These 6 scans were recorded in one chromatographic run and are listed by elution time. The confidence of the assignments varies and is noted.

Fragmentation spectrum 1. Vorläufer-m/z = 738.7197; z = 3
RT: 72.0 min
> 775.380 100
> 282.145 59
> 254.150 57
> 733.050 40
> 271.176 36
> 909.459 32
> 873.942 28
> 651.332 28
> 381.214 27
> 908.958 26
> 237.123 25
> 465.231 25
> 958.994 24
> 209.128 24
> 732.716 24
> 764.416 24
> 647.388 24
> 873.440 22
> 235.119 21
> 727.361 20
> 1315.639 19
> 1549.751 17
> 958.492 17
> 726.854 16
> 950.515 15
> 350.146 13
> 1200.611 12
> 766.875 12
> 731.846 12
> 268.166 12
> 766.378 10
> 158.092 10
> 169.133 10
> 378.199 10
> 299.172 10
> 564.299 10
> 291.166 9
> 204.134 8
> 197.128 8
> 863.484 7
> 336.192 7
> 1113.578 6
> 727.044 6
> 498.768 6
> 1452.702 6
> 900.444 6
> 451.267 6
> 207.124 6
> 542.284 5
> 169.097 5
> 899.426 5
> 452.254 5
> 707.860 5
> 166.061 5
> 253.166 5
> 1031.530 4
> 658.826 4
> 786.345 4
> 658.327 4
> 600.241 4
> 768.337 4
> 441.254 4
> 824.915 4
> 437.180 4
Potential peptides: no confident match
Neutral mass: 2213.137 Da

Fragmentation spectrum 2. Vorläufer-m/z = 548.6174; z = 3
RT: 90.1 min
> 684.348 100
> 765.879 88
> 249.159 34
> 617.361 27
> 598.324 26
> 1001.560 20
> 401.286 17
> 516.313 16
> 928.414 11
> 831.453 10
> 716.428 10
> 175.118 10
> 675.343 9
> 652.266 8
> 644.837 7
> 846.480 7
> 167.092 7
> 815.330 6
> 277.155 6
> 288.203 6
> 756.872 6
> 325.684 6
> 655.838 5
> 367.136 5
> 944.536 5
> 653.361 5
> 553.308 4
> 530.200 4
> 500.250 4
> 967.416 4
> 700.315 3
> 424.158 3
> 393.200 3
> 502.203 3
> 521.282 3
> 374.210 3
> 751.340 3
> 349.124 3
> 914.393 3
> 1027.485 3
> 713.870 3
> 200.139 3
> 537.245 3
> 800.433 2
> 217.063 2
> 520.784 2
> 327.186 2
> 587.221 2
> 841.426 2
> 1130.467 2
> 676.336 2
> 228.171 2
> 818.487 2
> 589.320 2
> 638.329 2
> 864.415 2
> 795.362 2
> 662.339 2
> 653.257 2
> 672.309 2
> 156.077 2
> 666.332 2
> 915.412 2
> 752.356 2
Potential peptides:
- LYGDH[Carbamidomethyl]GLDVTDLIR, 90%
Modified residues: carbamidomethylation on H5
Formula: C72H114N20O24
Precursor error: -0.7 ppm
Neutral mass: 1642.830 Da
Ions assigned:
> 684.348 100 = y12^2+
> 765.879 88 = y13^2+
> 249.159 34 = a2
> 617.361 27 = y5
> 598.324 26 = y10^2+
> 1001.560 20 = y9
> 401.286 17 = y3
> 516.313 16 = y4
> 928.414 11 = b8
> 831.453 10 = y7
> 716.428 10 = y6
> 175.118 10 = y1
> 675.343 9 = y12-H2O^2+
> 652.266 8 = unassigned
> 644.837 7 = unassigned
> 846.480 7 = unassigned
> 167.092 7 = unassigned
> 815.330 6 = unassigned
> 277.155 6 = b2
> 288.203 6 = y2
> 756.872 6 = y13-H2O^2+
> 325.684 6 = unassigned
> 655.838 5 = y11^2+
> 367.136 5 = int GDH[Carbamidomethyl]
> 944.536 5 = y8
> 653.361 5 = unassigned
> 553.308 4 = unassigned
> 530.200 4 = int YGDH[Carbamidomethyl]
> 500.250 4 = unassigned
> 967.416 4 = unassigned
> 700.315 3 = unassigned
> 424.158 3 = int GDH[Carbamidomethyl]G
> 393.200 3 = unassigned
> 502.203 3 = unassigned
> 521.282 3 = unassigned
> 374.210 3 = unassigned
> 751.340 3 = unassigned
> 349.124 3 = unassigned
> 914.393 3 = unassigned
> 1027.485 3 = b9
> 713.870 3 = unassigned
> 200.139 3 = unassigned
> 537.245 3 = unassigned
> 800.433 2 = unassigned
> 217.063 2 = unassigned
> 520.784 2 = unassigned
> 327.186 2 = unassigned
> 587.221 2 = unassigned
> 841.426 2 = unassigned
> 1130.467 2 = unassigned
> 676.336 2 = unassigned
> 228.171 2 = unassigned
> 818.487 2 = unassigned
> 589.320 2 = y10-H2O^2+
> 638.329 2 = unassigned
> 864.415 2 = unassigned
> 795.362 2 = unassigned
> 662.339 2 = unassigned
> 653.257 2 = unassigned
> 672.309 2 = unassigned
> 156.077 2 = unassigned
> 666.332 2 = unassigned
> 915.412 2 = unassigned
> 752.356 2 = unassigned

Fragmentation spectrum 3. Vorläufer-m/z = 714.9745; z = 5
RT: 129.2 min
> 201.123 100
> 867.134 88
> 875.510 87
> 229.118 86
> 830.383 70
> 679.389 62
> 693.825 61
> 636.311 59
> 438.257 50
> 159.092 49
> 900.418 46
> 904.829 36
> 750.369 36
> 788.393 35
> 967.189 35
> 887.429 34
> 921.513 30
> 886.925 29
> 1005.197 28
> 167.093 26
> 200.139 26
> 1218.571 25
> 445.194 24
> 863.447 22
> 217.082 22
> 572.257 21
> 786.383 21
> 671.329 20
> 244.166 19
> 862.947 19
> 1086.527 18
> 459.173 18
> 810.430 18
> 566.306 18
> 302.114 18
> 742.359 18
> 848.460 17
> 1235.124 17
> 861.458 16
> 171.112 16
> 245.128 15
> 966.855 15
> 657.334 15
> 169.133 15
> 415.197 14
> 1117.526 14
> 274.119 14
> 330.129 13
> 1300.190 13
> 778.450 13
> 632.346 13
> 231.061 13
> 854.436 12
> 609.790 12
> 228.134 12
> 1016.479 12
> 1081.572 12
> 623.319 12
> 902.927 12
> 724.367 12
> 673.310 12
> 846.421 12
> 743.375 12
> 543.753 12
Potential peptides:
- VETDIDWLGIEESNKPIREELTQPVLQH[Carbamidomethyl]PK, 40%
Neutral mass: 3569.836 Da
Ions assigned:
> 201.123 100 = a2
> 867.134 88 = y22^3+
> 875.510 87 = y7
> 229.118 86 = b2
> 830.383 70 = unassigned
> 679.389 62 = y5
> 693.825 61 = unassigned
> 636.311 59 = unassigned
> 438.257 50 = y7^2+
> 159.092 49 = imm. W
> 900.418 46 = unassigned
> 904.829 36 = y23^3+
> 750.369 36 = unassigned
> 788.393 35 = unassigned
> 967.189 35 = y24^3+ isotope
> 887.429 34 = unassigned
> 921.513 30 = y15^2+
> 886.925 29 = unassigned
> 1005.197 28 = y25^3+
> 167.093 26 = unassigned
> 200.139 26 = unassigned
> 1218.571 25 = unassigned
> 445.194 24 = b4
> 863.447 22 = unassigned
> 217.082 22 = int TD
> 572.257 21 = unassigned
> 786.383 21 = unassigned
> 671.329 20 = unassigned
> 244.166 19 = y2
> 862.947 19 = unassigned
> 1086.527 18 = unassigned
> 459.173 18 = unassigned
> 810.430 18 = y20^3+
> 566.306 18 = y4
> 302.114 18 = int DW
> 742.359 18 = unassigned
> 848.460 17 = unassigned
> 1235.124 17 = unassigned
> 861.458 16 = unassigned
> 171.112 16 = int LG
> 245.128 15 = unassigned
> 966.855 15 = y24^3+
> 657.334 15 = unassigned
> 169.133 15 = unassigned
> 415.197 14 = int IDW
> 1117.526 14 = unassigned
> 274.119 14 = int DW-CO
> 330.129 13 = unassigned
> 1300.190 13 = y22^2+
> 778.450 13 = y6
> 632.346 13 = unassigned
> 231.061 13 = unassigned
> 854.436 12 = unassigned
> 609.790 12 = unassigned
> 228.134 12 = unassigned
> 1016.479 12 = unassigned
> 1081.572 12 = unassigned
> 623.319 12 = unassigned
> 902.927 12 = unassigned
> 724.367 12 = unassigned
> 673.310 12 = b6
> 846.421 12 = unassigned
> 743.375 12 = unassigned
> 543.753 12 = unassigned

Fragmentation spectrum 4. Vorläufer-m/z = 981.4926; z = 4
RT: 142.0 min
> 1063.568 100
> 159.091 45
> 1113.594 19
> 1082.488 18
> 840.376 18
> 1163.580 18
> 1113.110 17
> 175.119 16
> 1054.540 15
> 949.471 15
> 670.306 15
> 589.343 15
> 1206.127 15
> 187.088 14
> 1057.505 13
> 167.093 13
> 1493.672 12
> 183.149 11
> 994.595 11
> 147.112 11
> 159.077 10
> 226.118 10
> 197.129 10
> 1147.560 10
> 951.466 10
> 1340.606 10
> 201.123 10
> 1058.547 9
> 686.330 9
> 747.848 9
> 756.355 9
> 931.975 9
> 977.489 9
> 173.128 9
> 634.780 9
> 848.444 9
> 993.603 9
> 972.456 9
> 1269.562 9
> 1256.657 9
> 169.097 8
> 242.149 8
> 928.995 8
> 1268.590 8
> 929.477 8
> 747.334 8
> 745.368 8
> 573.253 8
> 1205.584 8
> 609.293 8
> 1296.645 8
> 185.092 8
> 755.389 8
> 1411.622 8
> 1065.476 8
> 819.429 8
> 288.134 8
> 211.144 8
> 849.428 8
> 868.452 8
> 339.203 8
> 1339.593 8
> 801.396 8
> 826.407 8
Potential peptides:
- SIENAHEDSVWAATWVPATEDRPALLLTGSLDETVK at M+1, 90%
Modified residues: none
Formula: C173H269N45O59
Neutral mass: 3921.941 Da (M+1 peak)
Ions assigned:
> 1063.568 100 = y20^2+
> 159.091 45 = imm. W
> 1113.594 19 = unassigned
> 1082.488 18 = b10
> 840.376 18 = b15-H2O^2+
> 1163.580 18 = unassigned
> 1113.110 17 = y21^2+
> 175.119 16 = unassigned
> 1054.540 15 = unassigned
> 949.471 15 = y9
> 670.306 15 = b12^2+
> 589.343 15 = unassigned
> 1206.127 15 = y22^2+
> 187.088 14 = unassigned
> 1057.505 13 = unassigned
> 167.093 13 = unassigned
> 1493.672 12 = b14-H2O
> 183.149 11 = unassigned
> 994.595 11 = unassigned
> 147.112 11 = y1
> 159.077 10 = int TG
> 226.118 10 = unassigned
> 197.129 10 = int VP
> 1147.560 10 = unassigned
> 951.466 10 = unassigned
> 1340.606 10 = b12 isotope
> 201.123 10 = b2
> 1058.547 9 = unassigned
> 686.330 9 = unassigned
> 747.848 9 = unassigned
> 756.355 9 = b14^2+
> 931.975 9 = unassigned
> 977.489 9 = unassigned
> 173.128 9 = a2
> 634.780 9 = b11^2+
> 848.444 9 = y8
> 993.603 9 = unassigned
> 972.456 9 = unassigned
> 1269.562 9 = unassigned
> 1256.657 9 = y23^2+
> 169.097 8 = int PA
> 242.149 8 = unassigned
> 928.995 8 = y17^2+
> 1268.590 8 = unassigned
> 929.477 8 = unassigned
> 747.334 8 = b14-H2O^2+
> 745.368 8 = unassigned
> 573.253 8 = unassigned
> 1205.584 8 = unassigned
> 609.293 8 = unassigned
> 1296.645 8 = unassigned
> 185.092 8 = unassigned
> 755.389 8 = unassigned
> 1411.622 8 = unassigned
> 1065.476 8 = unassigned
> 819.429 8 = unassigned
> 288.134 8 = int TW
> 211.144 8 = unassigned
> 849.428 8 = unassigned
> 868.452 8 = unassigned
> 339.203 8 = unassigned
> 1339.593 8 = b12
> 801.396 8 = unassigned
> 826.407 8 = unassigned

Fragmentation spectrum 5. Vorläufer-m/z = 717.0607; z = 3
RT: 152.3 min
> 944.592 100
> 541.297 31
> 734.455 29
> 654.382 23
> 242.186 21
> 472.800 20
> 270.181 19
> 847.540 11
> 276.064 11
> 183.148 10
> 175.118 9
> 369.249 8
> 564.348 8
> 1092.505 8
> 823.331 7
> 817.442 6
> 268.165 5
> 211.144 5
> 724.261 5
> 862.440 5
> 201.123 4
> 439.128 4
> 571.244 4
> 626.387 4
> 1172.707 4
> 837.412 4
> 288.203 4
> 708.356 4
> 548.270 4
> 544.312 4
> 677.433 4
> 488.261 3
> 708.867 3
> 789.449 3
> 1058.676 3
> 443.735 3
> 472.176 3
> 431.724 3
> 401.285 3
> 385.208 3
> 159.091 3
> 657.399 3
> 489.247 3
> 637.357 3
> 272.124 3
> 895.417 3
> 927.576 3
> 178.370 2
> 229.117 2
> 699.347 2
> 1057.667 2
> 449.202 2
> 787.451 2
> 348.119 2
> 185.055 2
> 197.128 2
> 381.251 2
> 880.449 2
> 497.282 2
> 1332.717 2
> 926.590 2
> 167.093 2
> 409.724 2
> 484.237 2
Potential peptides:
- [Carbamidomethyl]-VIVGDLYC[Carbamidomethyl]DIPLGLYIIR, 70%
Neutral mass: 2148.160 Da
Ions assigned:
> 944.592 100 = y8
> 541.297 31 = b5
> 734.455 29 = y6
> 654.382 23 = b6
> 242.186 21 = a2
> 472.800 20 = y8^2+
> 270.181 19 = b2
> 847.540 11 = y7
> 276.064 11 = int C[Carbamidomethyl]D
> 183.148 10 = int IP-CO
> 175.118 9 = y1
> 369.249 8 = b3
> 564.348 8 = y4
> 1092.505 8 = b9
> 823.331 7 = unassigned
> 817.442 6 = b7
> 268.165 5 = int PLG
> 211.144 5 = int IP
> 724.261 5 = unassigned
> 862.440 5 = unassigned
> 201.123 4 = int DL-CO
> 439.128 4 = int YC[Carbamidomethyl]D
> 571.244 4 = unassigned
> 626.387 4 = a6
> 1172.707 4 = y10
> 837.412 4 = unassigned
> 288.203 4 = y2
> 708.356 4 = unassigned
> 548.270 4 = unassigned
> 544.312 4 = int PLGLY
> 677.433 4 = y5
> 488.261 3 = unassigned
> 708.867 3 = unassigned
> 789.449 3 = a7
> 1058.676 3 = y9 isotope
> 443.735 3 = unassigned
> 472.176 3 = unassigned
> 431.724 3 = unassigned
> 401.285 3 = y3
> 385.208 3 = int IVGD
> 159.091 3 = unassigned
> 657.399 3 = int PLGLYI
> 489.247 3 = unassigned
> 637.357 3 = unassigned
> 272.124 3 = int VGD
> 895.417 3 = unassigned
> 927.576 3 = y8-NH3
> 178.370 2 = unassigned
> 229.117 2 = int DL
> 699.347 2 = unassigned
> 1057.667 2 = y9
> 449.202 2 = int GDLY
> 787.451 2 = unassigned
> 348.119 2 = unassigned
> 185.055 2 = unassigned
> 197.128 2 = unassigned
> 381.251 2 = int IPLG
> 880.449 2 = unassigned
> 497.282 2 = unassigned
> 1332.717 2 = y11
> 926.590 2 = unassigned
> 167.093 2 = unassigned
> 409.724 2 = unassigned
> 484.237 2 = unassigned

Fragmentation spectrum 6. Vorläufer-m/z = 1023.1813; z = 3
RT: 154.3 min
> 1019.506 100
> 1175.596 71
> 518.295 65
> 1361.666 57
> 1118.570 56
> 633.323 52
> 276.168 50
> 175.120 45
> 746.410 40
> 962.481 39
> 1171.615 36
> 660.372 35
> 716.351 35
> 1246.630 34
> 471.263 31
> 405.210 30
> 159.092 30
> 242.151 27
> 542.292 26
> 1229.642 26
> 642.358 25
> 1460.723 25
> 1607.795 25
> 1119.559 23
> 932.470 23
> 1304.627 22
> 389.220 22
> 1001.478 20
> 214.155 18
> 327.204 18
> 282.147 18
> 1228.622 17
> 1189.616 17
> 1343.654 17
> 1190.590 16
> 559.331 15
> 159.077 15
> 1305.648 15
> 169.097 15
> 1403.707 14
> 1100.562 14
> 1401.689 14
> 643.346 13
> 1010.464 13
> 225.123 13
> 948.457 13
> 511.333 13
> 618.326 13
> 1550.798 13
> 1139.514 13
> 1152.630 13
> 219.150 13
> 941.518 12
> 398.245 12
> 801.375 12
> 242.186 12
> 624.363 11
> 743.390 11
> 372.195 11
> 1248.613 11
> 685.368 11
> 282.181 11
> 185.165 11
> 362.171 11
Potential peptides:
- QLFVATPTTIEC[Carbamidomethyl]VFVDAGVSE[Carbamidomethyl]IDIETR, 75%
Neutral mass: 3066.522 Da
Ions assigned:
> 1019.506 100 = y8
> 1175.596 71 = y10
> 518.295 65 = y4
> 1361.666 57 = unassigned
> 1118.570 56 = y9
> 633.323 52 = y5
> 276.168 50 = y2
> 175.120 45 = y1
> 746.410 40 = y6
> 962.481 39 = unassigned
> 1171.615 36 = unassigned
> 660.372 35 = b6
> 716.351 35 = unassigned
> 1246.630 34 = y11
> 471.263 31 = b4-NH3
> 405.210 30 = y3
> 159.092 30 = unassigned
> 242.151 27 = b2
> 542.292 26 = unassigned
> 1229.642 26 = unassigned
> 642.358 25 = b6-H2O
> 1460.723 25 = unassigned
> 1607.795 25 = unassigned
> 1119.559 23 = unassigned
> 932.470 23 = y7
> 1304.627 22 = unassigned
> 389.220 22 = b3
> 1001.478 20 = unassigned
> 214.155 18 = a2
> 327.204 18 = unassigned
> 282.147 18 = unassigned
> 1228.622 17 = y11-H2O
> 1189.616 17 = unassigned
> 1343.654 17 = unassigned
> 1190.590 16 = unassigned
> 559.331 15 = b5
> 159.077 15 = unassigned
> 1305.648 15 = unassigned
> 169.097 15 = unassigned
> 1403.707 14 = unassigned
> 1100.562 14 = y9-H2O
> 1401.689 14 = unassigned
> 643.346 13 = b6-NH3
> 1010.464 13 = unassigned
> 225.123 13 = b2-NH3
> 948.457 13 = unassigned
> 511.333 13 = unassigned
> 618.326 13 = unassigned
> 1550.798 13 = unassigned
> 1139.514 13 = unassigned
> 1152.630 13 = unassigned
> 219.150 13 = unassigned
> 941.518 12 = b9-H2O
> 398.245 12 = unassigned
> 801.375 12 = unassigned
> 242.186 12 = unassigned
> 624.363 11 = unassigned
> 743.390 11 = unassigned
> 372.195 11 = b3-NH3
> 1248.613 11 = unassigned
> 685.368 11 = unassigned
> 282.181 11 = unassigned
> 185.165 11 = unassigned
> 362.171 11 = int FVD

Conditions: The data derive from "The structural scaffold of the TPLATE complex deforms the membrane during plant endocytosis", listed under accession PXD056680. The biological source of the sample is Arabidopsis thaliana. The peptides result from digestion with trypsin.